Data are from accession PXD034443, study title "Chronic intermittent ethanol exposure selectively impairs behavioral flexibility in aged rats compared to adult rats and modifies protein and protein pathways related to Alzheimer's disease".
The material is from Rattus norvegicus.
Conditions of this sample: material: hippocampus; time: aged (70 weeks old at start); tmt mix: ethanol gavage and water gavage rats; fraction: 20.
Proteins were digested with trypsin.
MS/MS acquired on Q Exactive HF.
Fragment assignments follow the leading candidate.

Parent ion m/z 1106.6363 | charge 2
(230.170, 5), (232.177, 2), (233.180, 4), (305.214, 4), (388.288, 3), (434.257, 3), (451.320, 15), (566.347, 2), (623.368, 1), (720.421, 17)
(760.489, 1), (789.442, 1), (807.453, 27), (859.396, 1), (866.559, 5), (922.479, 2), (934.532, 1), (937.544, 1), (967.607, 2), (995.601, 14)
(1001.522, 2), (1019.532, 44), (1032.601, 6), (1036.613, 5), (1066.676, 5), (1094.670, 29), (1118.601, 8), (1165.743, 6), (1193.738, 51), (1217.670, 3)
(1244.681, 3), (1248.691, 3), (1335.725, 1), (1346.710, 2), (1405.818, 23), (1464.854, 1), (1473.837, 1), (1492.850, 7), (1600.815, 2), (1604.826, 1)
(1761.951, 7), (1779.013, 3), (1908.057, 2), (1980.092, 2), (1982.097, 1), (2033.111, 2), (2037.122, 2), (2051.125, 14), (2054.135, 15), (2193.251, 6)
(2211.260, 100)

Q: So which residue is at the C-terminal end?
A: K, lysine.

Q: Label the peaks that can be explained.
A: b5 (1193.74) | y7 (1019.53) | b4 (1094.67) | y5 (807.45) | b7 (1405.82) | y4 (720.42) | y1 (451.32) | b3 (995.60) | y8 (1118.60) | b8 (1492.85) | b11 (1761.95) | a5 (1165.74) | b2 (866.56) | a4 (1066.68) | tag ion (305.21) | y11 (1779.01) | b1 (434.26) | y9 (1217.67) | y7-H2O (1001.52) | a3 (967.61) | y10 (1346.71) | y2 (566.35) | y6 (922.48) | y3 (623.37) | internal K(tmtpro)EVV (760.49) | y5-H2O (789.44) | a8 (1464.85)

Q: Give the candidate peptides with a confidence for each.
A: (tmtpro)-EK(tmtpro)EVVPDSPGDK(tmtpro) (almost certain)

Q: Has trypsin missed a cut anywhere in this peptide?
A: 1 left uncut: after K2.

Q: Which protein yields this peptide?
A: Microtubule-associated protein 1A (Map1a, P34926), residues 591 to 602 (shared; other genes: 2).

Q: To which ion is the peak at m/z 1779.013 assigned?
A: Assignment for m/z 1779.013: y11, i.e. the last 11 residues (KEVVPDSPGDK), charge 1+.

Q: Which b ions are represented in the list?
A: b1, b2, b3, b4, b5, b7, b8 and b11.